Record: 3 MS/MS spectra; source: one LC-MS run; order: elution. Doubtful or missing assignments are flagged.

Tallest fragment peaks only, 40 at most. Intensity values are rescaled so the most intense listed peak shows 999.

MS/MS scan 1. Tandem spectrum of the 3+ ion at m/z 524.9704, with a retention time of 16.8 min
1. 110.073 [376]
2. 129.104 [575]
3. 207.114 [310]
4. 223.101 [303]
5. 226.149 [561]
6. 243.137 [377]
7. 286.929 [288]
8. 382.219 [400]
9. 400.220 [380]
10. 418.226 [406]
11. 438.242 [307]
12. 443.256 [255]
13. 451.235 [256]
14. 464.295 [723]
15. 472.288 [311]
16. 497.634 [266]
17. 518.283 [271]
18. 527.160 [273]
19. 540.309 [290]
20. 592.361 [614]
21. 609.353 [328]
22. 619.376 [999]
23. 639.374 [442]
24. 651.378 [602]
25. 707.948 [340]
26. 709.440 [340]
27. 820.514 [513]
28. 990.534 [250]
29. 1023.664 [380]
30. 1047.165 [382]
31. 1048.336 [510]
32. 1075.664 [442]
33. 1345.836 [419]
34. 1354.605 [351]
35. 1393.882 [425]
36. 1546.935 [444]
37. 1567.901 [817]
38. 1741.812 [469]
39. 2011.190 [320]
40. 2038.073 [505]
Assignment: unknown

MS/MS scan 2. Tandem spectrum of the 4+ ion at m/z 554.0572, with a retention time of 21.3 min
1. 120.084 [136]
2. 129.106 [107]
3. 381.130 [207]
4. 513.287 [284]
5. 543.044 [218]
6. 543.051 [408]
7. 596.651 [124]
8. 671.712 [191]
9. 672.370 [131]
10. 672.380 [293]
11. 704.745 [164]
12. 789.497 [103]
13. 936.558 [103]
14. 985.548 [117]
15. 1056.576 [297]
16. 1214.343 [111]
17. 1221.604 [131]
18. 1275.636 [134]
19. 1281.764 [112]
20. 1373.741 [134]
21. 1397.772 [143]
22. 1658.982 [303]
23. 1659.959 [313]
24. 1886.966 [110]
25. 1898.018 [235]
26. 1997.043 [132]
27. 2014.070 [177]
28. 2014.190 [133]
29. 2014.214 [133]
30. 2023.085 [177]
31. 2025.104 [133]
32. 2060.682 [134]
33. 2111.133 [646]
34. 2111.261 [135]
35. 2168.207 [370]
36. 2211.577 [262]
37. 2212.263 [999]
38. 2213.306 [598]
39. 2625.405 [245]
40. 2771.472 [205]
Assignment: unidentified

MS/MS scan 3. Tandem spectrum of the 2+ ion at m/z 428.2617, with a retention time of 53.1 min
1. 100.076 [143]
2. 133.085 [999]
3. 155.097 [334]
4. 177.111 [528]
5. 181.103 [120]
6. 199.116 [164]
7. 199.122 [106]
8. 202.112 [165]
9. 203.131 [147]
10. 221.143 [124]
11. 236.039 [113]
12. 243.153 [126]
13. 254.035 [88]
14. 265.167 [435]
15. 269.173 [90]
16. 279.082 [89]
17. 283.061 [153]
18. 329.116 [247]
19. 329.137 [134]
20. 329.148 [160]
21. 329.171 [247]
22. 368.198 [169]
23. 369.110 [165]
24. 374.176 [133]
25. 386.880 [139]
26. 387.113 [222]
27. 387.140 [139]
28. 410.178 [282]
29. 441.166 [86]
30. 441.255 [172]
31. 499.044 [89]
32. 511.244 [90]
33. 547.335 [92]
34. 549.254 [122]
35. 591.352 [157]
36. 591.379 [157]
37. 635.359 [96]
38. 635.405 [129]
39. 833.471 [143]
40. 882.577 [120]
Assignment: no peptide assigned

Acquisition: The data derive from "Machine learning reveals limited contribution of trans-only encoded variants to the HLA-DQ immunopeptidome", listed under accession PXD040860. The sample derives from Homo sapiens. Conditions of this sample: run type: fraction series; strain: IHW09043; material: HLA-homozygous B lymphoblastoid cells; medium: RPMI with 15% fetal bovine serum and sodium pyruvate; extract: HLA-DQ-bound peptides (SPVL3 antibody affinity eluate); fraction: RP-HPLC fraction 22. Undigested sample; no protease applied. Analysis was carried out on TripleTOF 5600.